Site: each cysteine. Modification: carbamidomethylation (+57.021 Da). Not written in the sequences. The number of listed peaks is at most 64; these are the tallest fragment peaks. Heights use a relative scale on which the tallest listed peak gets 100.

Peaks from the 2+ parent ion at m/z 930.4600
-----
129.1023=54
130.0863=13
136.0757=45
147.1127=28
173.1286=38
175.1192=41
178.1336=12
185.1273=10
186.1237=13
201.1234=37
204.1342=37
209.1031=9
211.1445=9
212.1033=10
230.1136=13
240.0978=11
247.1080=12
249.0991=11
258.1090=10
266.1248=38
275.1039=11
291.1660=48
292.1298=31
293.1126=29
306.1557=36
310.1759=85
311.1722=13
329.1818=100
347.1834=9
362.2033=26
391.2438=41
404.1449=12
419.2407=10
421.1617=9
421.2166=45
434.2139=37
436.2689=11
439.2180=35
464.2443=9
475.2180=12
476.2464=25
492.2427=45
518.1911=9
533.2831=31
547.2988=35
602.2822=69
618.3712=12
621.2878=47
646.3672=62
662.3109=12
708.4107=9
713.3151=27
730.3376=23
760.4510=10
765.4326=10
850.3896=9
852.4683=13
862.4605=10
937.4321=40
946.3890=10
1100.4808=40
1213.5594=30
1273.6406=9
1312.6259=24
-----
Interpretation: IPAHQVLYSTSGENASGK isolated at M+1, 0.90
Mods: none
Formula: C80H127N23O28
Monoisotopic mass: 1857.9221 Da
Explained intensity: 41%
Bond coverage: 12 of 17
Protein: Myoferlin (MYOF, Q9NZM1)
Organism: Homo sapiens
Neutral mass: 1858.905 Da (M+1 peak)
Peaks accounted for: 129.1023 -> y1-H2O | 130.0863 -> y1-NH3 | 136.0757 -> immonium Y | 147.1127 -> y1 | 186.1237 -> y2-H2O | 204.1342 -> y2 | 211.1445 -> b2 | 291.1660 -> y3 | 306.1557 -> internal PAH | 362.2033 -> y4 | 391.2438 -> a4 | 419.2407 -> b4 | 434.2139 -> internal PAHQ | 476.2464 -> y5 | 533.2831 -> internal PAHQV | 547.2988 -> b5 | 618.3712 -> a6 | 646.3672 -> b6 | 662.3109 -> y7 | 850.3896 -> y9 | 1100.4808 -> y11 | 1213.5594 -> y12 | 1312.6259 -> y13

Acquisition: The sample material stems from Homo sapiens. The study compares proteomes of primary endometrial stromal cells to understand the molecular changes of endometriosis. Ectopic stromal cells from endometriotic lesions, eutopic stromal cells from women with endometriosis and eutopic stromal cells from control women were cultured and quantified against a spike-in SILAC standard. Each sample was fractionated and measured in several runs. Conditions of this sample: material: eutopic endometrial stromal cells; clinical group: control (no endometriosis); method: SILAC spike-in standard, Q Exactive LC-MS/MS. Digestion: trypsin. The data were collected using HCD fragmentation.